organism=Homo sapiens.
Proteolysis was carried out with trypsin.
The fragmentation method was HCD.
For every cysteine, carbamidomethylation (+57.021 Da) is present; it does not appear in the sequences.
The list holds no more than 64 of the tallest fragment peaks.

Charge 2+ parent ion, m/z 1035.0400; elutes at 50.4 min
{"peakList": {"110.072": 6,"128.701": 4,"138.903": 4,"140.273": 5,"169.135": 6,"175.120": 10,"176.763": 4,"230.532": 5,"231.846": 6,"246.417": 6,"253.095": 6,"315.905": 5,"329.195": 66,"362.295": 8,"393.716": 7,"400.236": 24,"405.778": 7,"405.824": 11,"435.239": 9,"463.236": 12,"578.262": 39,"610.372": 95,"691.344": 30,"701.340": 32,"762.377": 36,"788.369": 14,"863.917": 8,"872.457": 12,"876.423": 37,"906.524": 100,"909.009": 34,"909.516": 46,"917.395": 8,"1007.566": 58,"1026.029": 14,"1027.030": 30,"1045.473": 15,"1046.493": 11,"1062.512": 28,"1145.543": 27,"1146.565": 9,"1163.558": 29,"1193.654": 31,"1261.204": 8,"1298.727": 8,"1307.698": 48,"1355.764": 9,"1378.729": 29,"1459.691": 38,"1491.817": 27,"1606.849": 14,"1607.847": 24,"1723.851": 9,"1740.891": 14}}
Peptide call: PIDHDLANWTPAQPLAPGR 0.99
PTMs: none; Formula: C93H141N27O27; Matched intensity: 75%; Bonds covered: 12 of 18; Source protein: Breast cancer anti-estrogen resistance protein 1 (BCAR1, P56945); Organism: Homo sapiens; Residues the ladder does not order: P1-D3, P11-Q13, P14-L15, P17-G18
Labelled peaks:
175.120 y_1
329.195 y_3
400.236 y_4
610.372 y_6
906.524 y_9
1007.566 y_10
1193.654 y_11
1307.698 y_12
1378.729 y_13
1491.817 y_14
1606.849 y_15
872.457 y_16(2+)
463.236 b_4
578.262 b_5
691.344 b_6
762.377 b_7
876.423 b_8
1062.512 b_9
1163.558 b_10
1459.691 b_13
1740.891 b_16
1045.473 b_9-NH3
1145.543 b_10-H2O
1723.851 b_16-NH3
435.239 a_4
1026.029 parent-H2O(2+)
253.095 DH internal
110.072 immonium H
1607.847 y_15 iso1